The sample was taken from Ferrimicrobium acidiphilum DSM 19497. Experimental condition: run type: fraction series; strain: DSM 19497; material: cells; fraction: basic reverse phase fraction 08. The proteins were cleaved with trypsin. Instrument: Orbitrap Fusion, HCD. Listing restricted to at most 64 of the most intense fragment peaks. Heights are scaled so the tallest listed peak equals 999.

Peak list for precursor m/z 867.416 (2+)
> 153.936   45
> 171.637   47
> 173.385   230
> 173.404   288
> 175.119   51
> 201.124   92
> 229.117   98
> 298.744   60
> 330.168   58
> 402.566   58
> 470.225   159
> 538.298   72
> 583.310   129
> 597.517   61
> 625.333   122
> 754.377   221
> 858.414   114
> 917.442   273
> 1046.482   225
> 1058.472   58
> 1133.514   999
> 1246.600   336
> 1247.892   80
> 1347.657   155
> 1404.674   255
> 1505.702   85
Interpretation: DLTGTISEYESSYIR, probability 99%
Modifications: none
Elemental formula: C75H116N18O29
Calculated mass: 1732.8156 Da
Explained intensity: 79%
Bond coverage: 11 of 14
Protein's organism: Ferrimicrobium acidiphilum
Fragment annotation: 175.119 -> y1 | 201.124 -> a2 | 229.117 -> b2 | 330.168 -> b3 | 470.225 -> b5-H2O | 538.298 -> y4 | 583.310 -> b6-H2O | 625.333 -> y5 | 754.377 -> y6 | 858.414 -> prec-H2O^2+ | 917.442 -> y7 | 1046.482 -> y8 | 1133.514 -> y9 | 1246.600 -> y10 | 1347.657 -> y11 | 1404.674 -> y12 | 1505.702 -> y13